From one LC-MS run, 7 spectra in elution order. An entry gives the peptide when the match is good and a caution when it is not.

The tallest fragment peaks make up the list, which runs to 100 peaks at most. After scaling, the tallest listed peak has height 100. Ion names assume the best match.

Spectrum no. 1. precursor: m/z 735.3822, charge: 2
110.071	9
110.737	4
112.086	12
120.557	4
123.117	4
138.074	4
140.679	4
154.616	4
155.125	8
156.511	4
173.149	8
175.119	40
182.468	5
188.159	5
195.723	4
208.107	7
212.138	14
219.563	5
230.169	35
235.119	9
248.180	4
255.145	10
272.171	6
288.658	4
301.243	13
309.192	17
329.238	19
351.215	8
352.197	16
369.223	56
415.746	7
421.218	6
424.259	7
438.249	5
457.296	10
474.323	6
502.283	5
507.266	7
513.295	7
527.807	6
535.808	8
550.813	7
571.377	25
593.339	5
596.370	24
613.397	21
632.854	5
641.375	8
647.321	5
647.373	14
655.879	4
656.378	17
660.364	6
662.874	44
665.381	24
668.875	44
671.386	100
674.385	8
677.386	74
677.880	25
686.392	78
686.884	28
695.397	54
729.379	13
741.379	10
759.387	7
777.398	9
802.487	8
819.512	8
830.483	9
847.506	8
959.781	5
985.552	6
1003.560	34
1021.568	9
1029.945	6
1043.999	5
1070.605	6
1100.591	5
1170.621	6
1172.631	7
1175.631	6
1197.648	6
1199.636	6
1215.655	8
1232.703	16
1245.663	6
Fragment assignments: 175.119 y1 +R, 272.171 y2 +P, 369.223 y3 +P, 329.238 b1 +(tmt)-V, 457.296 b2 +Q, 613.397 b3 +R, 847.506 b5 +PH, 424.259 b5 2+, 255.145 y2-NH3, 351.215 y3-H2O, 352.197 y3-NH3, 438.249 y4-H3PO4, 759.387 y7-H3PO4, 596.370 b3-NH3, 830.483 b5-NH3, 415.746 b5-NH3 2+, 1003.560 b7-H3PO4, 502.283 b7-H3PO4 2+, 550.813 b8-H3PO4 2+, 301.243 a1, 819.512 a5, 686.392 precursor-H3PO4 2+, 110.071 Imm-H, 112.086 Imm-R-NH3, 230.169 cleaved tag
Match: (tmt)-VQRPHSS(ph)PPR, 98%
Chemical formula: C57[13C]4H102N20[15N]O19P; Theoretical neutral mass: 1468.7503 Da; Organism: Homo sapiens

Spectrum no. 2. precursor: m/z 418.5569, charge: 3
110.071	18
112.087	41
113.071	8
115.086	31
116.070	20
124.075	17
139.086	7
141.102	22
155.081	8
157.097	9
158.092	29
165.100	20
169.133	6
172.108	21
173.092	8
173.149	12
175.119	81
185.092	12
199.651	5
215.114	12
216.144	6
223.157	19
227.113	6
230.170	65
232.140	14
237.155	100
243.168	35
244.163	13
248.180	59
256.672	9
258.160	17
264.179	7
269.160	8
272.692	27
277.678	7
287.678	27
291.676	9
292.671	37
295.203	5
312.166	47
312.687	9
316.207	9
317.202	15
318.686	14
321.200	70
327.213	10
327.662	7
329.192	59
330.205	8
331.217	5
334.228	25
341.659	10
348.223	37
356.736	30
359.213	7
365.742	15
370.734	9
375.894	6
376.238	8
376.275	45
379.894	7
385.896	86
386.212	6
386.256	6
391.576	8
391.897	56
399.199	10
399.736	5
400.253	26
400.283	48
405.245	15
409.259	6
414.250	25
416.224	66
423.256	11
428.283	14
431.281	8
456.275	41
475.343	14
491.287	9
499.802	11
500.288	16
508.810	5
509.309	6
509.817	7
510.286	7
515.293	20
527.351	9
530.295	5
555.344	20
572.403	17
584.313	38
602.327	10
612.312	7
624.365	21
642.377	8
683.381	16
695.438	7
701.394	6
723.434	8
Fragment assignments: 175.119 y1 +R, 232.140 y2 +G, 329.192 y3 +P, 165.100 y3 2+, 416.224 y4 +S, 515.293 y5 +V, 317.202 b1 +(tmt)-S, 237.155 b2 2+ +R, 158.092 y1-NH3, 215.114 y2-NH3, 312.166 y3-NH3, 399.199 y4-NH3, 584.313 y6-H3PO4, 683.381 y7-H3PO4, 456.275 b2-NH3, 555.344 b3-NH3, 321.200 b4-H3PO4 2+, 370.734 b5-H3PO4 2+, 414.250 b6-H3PO4 2+, 491.287 b8-H3PO4 2+, 385.896 precursor-H3PO4 3+, 112.087 Imm-R-NH3, 230.170 cleaved tag
Match: (tmt)-SRVS(ph)VSPGR, 99%
Chemical formula: C46[13C]4H90N16[15N]O18P; Theoretical neutral mass: 1252.6492 Da; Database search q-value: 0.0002; Organism: Homo sapiens

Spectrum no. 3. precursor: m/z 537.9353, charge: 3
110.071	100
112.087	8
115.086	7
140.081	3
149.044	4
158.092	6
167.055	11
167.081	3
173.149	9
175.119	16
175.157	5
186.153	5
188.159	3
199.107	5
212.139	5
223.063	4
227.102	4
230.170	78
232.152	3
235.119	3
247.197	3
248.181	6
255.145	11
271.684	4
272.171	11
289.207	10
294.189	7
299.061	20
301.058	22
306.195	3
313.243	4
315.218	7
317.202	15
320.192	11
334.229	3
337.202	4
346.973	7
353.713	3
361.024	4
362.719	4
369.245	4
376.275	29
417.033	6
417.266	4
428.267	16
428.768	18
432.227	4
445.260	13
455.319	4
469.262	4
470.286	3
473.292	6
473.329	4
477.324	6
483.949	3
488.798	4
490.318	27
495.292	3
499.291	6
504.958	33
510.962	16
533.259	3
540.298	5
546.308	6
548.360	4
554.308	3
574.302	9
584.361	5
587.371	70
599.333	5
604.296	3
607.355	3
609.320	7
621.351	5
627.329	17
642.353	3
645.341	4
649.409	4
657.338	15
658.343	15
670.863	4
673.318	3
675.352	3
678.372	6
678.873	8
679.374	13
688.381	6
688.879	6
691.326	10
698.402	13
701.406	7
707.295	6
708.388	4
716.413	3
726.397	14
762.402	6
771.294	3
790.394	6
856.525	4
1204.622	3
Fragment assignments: 376.275 y1 +K(tmt), 490.318 y2 +N, 587.371 y3 +P, 294.189 y3 2+, 362.719 y4 2+ +H, 317.202 b1 +(tmt)-S, 473.292 y2-NH3, 533.259 b3-H3PO4, 604.296 b4-H3PO4, 691.326 b5-H3PO4, 771.294 b5-H2O, 790.394 b6-H3PO4, 289.207 a1, 110.071 Imm-H, 230.170 cleaved tag
Match: (tmt)-SM(ox)S(ph)ASVHPNK(tmt), 75% / (tmt)-SM(ox)SAS(ph)VHPNK(tmt), 20%
The fragments leave the site open.
Organism: Homo sapiens

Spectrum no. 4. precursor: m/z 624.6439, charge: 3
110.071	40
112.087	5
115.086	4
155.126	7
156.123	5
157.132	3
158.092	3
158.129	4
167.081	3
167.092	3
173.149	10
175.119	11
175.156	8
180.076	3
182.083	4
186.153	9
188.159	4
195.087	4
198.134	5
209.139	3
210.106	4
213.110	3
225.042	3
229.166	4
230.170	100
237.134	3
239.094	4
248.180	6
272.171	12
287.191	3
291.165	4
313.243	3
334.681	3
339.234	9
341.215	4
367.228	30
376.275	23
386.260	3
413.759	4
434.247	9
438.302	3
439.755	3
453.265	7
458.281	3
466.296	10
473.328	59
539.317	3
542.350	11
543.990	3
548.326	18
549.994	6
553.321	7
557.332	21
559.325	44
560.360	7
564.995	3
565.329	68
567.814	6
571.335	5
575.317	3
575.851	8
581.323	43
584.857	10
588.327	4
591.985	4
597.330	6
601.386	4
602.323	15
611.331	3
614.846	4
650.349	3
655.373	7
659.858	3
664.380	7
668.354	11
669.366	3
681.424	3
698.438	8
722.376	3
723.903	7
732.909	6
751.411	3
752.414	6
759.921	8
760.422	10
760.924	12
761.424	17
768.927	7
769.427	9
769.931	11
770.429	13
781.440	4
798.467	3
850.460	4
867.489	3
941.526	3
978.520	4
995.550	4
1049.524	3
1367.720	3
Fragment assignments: 376.275 y1 +K(tmt), 473.328 y2 +P, 367.228 b1 +(tmt)-H, 466.296 b2 +V, 581.323 b3 +D, 291.165 b3 2+, 668.354 b4 +S, 334.681 b4 2+, 781.440 b5 +L, 542.350 y3-H3PO4, 413.759 y5-H3PO4 2+, 650.349 b4-H2O, 850.460 b6-H3PO4, 978.520 b7-H3PO4, 567.814 b8-H3PO4 2+, 339.234 a1, 438.302 a2, 591.985 precursor-H3PO4 3+, 110.071 Imm-H, 112.087 Imm-R-NH3, 230.170 cleaved tag
Match: (tmt)-HVDSLS(ph)QRS(ph)PK(tmt), 99%
Chemical formula: C68[13C]8H130N20[15N]2O28P2; Theoretical neutral mass: 1870.9109 Da; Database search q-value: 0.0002; Organism: Homo sapiens

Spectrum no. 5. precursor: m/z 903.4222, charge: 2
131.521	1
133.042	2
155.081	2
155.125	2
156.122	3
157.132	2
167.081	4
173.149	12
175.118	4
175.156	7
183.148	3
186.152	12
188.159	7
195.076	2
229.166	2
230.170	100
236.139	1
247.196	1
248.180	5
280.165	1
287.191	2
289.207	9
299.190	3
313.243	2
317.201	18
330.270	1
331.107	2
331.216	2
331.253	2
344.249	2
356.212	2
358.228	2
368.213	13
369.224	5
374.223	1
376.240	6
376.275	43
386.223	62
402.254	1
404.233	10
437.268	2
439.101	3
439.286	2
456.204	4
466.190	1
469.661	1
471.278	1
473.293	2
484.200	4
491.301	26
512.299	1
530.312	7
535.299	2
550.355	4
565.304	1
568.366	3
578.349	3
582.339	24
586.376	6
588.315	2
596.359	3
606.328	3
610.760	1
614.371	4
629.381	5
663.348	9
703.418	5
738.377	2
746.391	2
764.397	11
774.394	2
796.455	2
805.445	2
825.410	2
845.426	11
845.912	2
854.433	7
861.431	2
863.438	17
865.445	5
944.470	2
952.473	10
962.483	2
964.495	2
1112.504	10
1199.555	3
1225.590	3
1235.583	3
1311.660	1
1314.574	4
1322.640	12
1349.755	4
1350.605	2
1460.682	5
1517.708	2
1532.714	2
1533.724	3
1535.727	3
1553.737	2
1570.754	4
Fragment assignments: 376.275 y1 +K(tmt), 491.301 y2 +D, 606.328 y3 +D, 663.348 y4 +G, 764.397 y5 +T, 865.445 y6 +T, 952.473 y7 +S, 1112.504 y8 +C(cam), 1225.590 y9 +I, 1322.640 y10 +P, 317.201 b1 +(tmt)-S, 484.200 b2 +S(ph), 473.293 y2-H2O, 588.315 y3-H2O, 746.391 y5-H2O, 386.223 b2-H3PO4, 466.190 b2-H2O, 596.359 b4-H3PO4, 944.470 b7-H3PO4, 289.207 a1, 456.204 a2, 854.433 precursor-H3PO4 2+, 133.042 Imm-C(cam), 230.170 cleaved tag
Match: (tmt)-SS(ph)PIC(cam)STTGDDK(tmt), 98%
Chemical formula: C65[13C]8H123N16[15N]2O30PS; Theoretical neutral mass: 1804.8320 Da; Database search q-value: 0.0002; Organism: Homo sapiens

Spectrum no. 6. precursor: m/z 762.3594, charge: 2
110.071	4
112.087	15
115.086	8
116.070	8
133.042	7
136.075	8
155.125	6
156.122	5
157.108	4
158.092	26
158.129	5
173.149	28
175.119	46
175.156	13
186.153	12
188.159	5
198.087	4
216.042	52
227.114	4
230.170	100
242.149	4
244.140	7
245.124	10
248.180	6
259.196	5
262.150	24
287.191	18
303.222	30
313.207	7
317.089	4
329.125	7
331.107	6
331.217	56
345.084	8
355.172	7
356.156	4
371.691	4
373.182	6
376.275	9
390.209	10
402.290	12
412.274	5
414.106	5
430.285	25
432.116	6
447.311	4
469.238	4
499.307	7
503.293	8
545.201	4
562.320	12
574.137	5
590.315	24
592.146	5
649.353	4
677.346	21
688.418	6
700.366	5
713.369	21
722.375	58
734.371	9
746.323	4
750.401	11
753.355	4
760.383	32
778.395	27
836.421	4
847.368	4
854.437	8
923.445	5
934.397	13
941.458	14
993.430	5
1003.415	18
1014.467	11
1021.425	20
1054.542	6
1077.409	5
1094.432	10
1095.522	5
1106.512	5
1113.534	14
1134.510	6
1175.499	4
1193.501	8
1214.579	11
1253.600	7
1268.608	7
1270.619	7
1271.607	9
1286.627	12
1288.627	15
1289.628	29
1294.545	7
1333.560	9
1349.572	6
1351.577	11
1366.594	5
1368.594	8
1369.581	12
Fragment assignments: 175.119 y1 +R, 262.150 y2 +S, 390.209 y3 +Q, 503.293 y4 +L, 746.323 y5 +Y(ph), 847.368 y6 +T, 934.397 y7 +S, 1094.432 y8 +C(cam), 1193.501 y9 +V, 331.217 b1 +(tmt)-T, 430.285 b2 +V, 590.315 b3 +C(cam), 677.346 b4 +S, 778.395 b5 +T, 1021.425 b6 +Y(ph), 1134.510 b7 +L, 157.108 y1-H2O, 158.092 y1-NH3, 244.140 y2-H2O, 245.124 y2-NH3, 373.182 y3-NH3, 1077.409 y8-NH3, 1175.499 y9-H2O, 412.274 b2-H2O, 760.383 b5-H2O, 1003.415 b6-H2O, 303.222 a1, 402.290 a2, 562.320 a3, 649.353 a4, 750.401 a5, 993.430 a6, 1106.512 a7, 713.369 precursor-H3PO4 2+, 753.355 precursor-H2O 2+, 242.149 int LQ, 317.089 int TY(ph)-CO, 345.084 int TY(ph), 414.106 int STY(ph)-H2O, 432.116 int STY(ph), 545.201 int STY(ph)L, 592.146 int C(cam)STY(ph), 112.087 Imm-R-NH3, 133.042 Imm-C(cam), 136.075 Imm-Y, 216.042 Imm-Y(ph), 230.170 cleaved tag
Match: (tmt)-TVC(cam)STY(ph)LQSR, 99%
Chemical formula: C58[13C]4H104N16[15N]O23PS; Theoretical neutral mass: 1522.7054 Da; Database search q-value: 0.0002; Organism: Homo sapiens

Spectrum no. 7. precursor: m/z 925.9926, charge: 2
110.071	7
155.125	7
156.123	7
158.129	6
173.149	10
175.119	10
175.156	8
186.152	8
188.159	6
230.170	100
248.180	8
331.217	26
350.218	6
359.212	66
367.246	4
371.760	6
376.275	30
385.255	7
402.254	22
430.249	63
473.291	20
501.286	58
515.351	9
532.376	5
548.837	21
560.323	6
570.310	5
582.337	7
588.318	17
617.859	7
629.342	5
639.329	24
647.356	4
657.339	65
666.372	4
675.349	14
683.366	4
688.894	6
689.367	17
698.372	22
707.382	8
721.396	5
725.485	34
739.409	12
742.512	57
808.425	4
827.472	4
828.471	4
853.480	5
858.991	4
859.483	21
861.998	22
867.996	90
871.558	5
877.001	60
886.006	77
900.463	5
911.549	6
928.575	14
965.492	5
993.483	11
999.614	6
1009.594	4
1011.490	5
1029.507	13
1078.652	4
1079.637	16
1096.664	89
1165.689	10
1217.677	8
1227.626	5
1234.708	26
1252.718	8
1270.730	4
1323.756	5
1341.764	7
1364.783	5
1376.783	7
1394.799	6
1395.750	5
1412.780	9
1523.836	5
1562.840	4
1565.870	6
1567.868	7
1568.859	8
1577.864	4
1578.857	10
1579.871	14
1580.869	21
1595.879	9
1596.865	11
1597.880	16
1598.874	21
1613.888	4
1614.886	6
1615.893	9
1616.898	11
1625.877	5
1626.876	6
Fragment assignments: 376.275 y1 +K(tmt), 532.376 y2 +R, 742.512 y4 +PL, 871.558 y5 +E, 928.575 y6 +G, 999.614 y7 +A, 1096.664 y8 +P, 548.837 y8 2+, 359.212 b1 +(tmt)-E, 430.249 b2 +A, 501.286 b3 +A, 588.318 b4 +S, 515.351 y2-NH3, 725.485 y4-NH3, 911.549 y6-NH3, 1078.652 y8-H2O, 1079.637 y8-NH3, 1165.689 y9-H3PO4, 1252.718 y10-H3PO4, 1323.756 y11-H3PO4, 1394.799 y12-H3PO4, 570.310 b4-H2O, 657.339 b5-H3PO4, 1011.490 b9-H3PO4, 689.367 b12-H3PO4 2+, 331.217 a1, 402.254 a2, 473.291 a3, 560.323 a4, 877.001 precursor-H3PO4 2+, 367.246 int PLR, 230.170 cleaved tag
Match: (tmt)-EAASS(ph)PAGEPLRK(tmt), 99%
Chemical formula: C71[13C]8H134N19[15N]2O27P; Theoretical neutral mass: 1849.9705 Da; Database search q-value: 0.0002; Organism: Homo sapiens

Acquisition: Organism(s): Homo sapiens. Recorded for this sample: material: biliary tract cancer cells; strain: KKU-100; time: 15 min; extract: Fe(III)-IMAC phosphopeptide enrichment. The protein sample was treated with trypsin for digestion. Which instrument? Q Exactive.